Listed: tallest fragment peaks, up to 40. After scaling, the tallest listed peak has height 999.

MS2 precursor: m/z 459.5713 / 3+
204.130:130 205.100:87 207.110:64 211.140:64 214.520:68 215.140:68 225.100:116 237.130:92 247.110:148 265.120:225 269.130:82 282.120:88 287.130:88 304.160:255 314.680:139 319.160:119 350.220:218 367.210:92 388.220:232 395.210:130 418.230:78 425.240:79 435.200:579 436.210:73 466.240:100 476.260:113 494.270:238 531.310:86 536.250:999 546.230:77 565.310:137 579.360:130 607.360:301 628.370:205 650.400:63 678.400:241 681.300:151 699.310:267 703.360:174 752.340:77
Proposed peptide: IVHSGLAYTMER
Confidence in the match: 99%
Mods: none
Theoretical neutral mass: 1375.6918 Da
Precursor error: +0.2 ppm
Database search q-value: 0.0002
Observed mass: 1375.692 Da
Residues the ladder does not order: I1-H3, S4-G5, E11-R12
Assigned peaks:
ion	m/z
y2+	304.16
y3+	435.20
y4+	536.25
y5+	699.31
b3+	350.22
b5+	494.27
b6+	607.36
b7+	678.40
y2-NH3+	287.13
y5-H2O+	681.30
y6-H2O+	752.34
b5-H2O+	476.26
a6+	579.36
a7+	650.40
internal-HS	225.10
internal-YT	265.12
internal-HSG	282.12

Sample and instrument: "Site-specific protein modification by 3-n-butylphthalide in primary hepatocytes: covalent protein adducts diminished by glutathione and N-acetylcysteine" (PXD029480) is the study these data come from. The specimen is from Rattus norvegicus. Digestion was done with trypsin. Which instrument? Q Exactive HF-X.